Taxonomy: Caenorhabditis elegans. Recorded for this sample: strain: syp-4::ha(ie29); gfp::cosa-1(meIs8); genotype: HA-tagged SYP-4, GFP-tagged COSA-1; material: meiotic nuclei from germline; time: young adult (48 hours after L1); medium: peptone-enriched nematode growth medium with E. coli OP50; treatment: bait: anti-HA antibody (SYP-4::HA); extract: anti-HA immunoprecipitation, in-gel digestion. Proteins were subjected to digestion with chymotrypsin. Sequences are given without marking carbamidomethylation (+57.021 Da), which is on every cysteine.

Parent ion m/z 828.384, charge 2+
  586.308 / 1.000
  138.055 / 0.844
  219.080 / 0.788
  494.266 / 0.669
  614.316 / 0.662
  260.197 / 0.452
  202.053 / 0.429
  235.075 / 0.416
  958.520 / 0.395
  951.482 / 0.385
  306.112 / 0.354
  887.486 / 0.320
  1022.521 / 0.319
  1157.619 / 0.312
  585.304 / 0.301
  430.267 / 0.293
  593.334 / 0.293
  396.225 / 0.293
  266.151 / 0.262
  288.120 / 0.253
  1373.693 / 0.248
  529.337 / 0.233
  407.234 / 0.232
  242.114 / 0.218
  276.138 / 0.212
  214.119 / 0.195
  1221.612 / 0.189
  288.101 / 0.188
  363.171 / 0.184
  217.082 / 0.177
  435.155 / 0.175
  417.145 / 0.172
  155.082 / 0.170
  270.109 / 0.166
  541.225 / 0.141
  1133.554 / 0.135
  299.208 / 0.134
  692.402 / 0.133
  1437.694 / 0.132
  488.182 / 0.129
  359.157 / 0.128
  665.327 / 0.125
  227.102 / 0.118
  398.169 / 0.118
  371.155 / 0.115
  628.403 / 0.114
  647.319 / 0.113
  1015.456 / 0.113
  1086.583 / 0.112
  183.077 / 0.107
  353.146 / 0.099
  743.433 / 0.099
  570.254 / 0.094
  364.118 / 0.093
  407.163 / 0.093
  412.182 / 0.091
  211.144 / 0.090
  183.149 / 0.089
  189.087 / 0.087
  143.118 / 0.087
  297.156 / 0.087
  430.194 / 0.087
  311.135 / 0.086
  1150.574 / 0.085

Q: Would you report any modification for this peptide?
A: Yes, namely oxidation on M2 and oxidation on M14.

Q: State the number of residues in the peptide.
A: 16 amino acid residues.

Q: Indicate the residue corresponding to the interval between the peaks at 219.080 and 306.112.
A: The two peaks differ by 87.032; this matches serine (S), residue mass 87.032.

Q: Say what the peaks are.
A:
m/z 260.197: y2 +KL
m/z 407.234: y3 +M[Oxidation]
m/z 494.266: y4 +S
m/z 593.334: y5 +V
m/z 692.402: y6 +V
m/z 951.482: y9 +GSD
m/z 1022.521: y10 +A
m/z 1150.574: y11 +Q
m/z 1221.612: y12 +A
m/z 1437.694: y14 +SE
m/z 219.080: b2 +AM[Oxidation]
m/z 306.112: b3 +S
m/z 435.155: b4 +E
m/z 430.267: y4-CH4SO
m/z 529.337: y5-CH4SO
m/z 628.403: y6-CH4SO
m/z 743.433: y7-CH4SO
m/z 887.486: y9-CH4SO
m/z 958.520: y10-CH4SO
m/z 1086.583: y11-CH4SO
m/z 1133.554: y11-NH3
m/z 1157.619: y12-CH4SO
m/z 1373.693: y14-CH4SO
m/z 155.082: b2-CH4SO
m/z 242.114: b3-CH4SO
m/z 288.101: b3-H2O
m/z 371.155: b4-CH4SO
m/z 417.145: b4-H2O
m/z 488.182: b5-H2O
m/z 570.254: b6-CH4SO
m/z 407.163: a4
m/z 270.109: internal SEA-H2O
m/z 288.120: internal SEA
m/z 359.157: internal GSDV
m/z 363.171: internal SM[Oxidation]K
m/z 364.118: internal M[Oxidation]SE

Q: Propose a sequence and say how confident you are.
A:
1. AM[Oxidation]SEAQAGSDVVSM[Oxidation]KL, 0.99